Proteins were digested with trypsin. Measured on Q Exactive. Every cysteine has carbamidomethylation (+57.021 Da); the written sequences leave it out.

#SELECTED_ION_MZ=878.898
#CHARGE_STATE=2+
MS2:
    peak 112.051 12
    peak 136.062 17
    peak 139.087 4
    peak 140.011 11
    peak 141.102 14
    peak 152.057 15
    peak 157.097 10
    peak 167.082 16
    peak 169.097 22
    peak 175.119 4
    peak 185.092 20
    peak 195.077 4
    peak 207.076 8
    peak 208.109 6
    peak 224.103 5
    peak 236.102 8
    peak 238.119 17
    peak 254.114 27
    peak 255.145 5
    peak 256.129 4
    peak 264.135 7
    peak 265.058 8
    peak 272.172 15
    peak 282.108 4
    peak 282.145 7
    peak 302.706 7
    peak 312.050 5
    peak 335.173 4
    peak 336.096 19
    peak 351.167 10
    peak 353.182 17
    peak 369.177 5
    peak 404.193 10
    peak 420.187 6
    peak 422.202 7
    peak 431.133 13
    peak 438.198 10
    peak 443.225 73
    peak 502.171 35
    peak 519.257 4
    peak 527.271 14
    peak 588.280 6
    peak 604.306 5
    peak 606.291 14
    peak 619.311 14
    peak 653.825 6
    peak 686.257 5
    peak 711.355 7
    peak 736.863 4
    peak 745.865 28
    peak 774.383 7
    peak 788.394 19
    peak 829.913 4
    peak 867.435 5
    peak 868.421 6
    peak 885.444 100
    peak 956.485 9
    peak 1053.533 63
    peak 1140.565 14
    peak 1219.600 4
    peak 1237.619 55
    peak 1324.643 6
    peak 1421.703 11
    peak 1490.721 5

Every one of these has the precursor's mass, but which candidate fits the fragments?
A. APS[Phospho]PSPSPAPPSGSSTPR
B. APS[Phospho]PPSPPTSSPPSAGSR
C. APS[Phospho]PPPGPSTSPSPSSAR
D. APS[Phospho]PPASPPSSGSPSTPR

A = APS[Phospho]PSPSPAPPSGSSTPR.

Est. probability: 0.99
Peak assignments:
a2 141.102
PS-CO internal 157.097
PS-H2O internal 167.082
b2 169.097
y1 175.119
PS internal 185.092
b3-H3PO4 238.119
y2-NH3 255.145
SPA internal 256.129
PSP-H2O internal 264.135
PS[Phospho] internal 265.058
y2 272.172
PSP internal 282.145
b4-H3PO4 335.173
b3 336.096
PSPA internal 353.182
PSPS internal 369.177
b5-H3PO4 422.202
y9++ 443.225
b5-H2O 502.171
b6-H3PO4 519.257
y11++ 527.271
y6 604.306
b7-H3PO4 606.291
y13++ 619.311
y14-H2O++ 653.825
b7-H2O 686.257
y15++ 711.355
y16-H3PO4++ 745.865
b9-H3PO4 774.383
y8 788.394
prec-H3PO4++ 829.913
y9-H2O 867.435
y9-NH3 868.421
y9 885.444
y10 956.485
y11 1053.533
y12 1140.565
y13-H2O 1219.600
y13 1237.619
y14 1324.643
y15 1421.703
y16-H3PO4 1490.721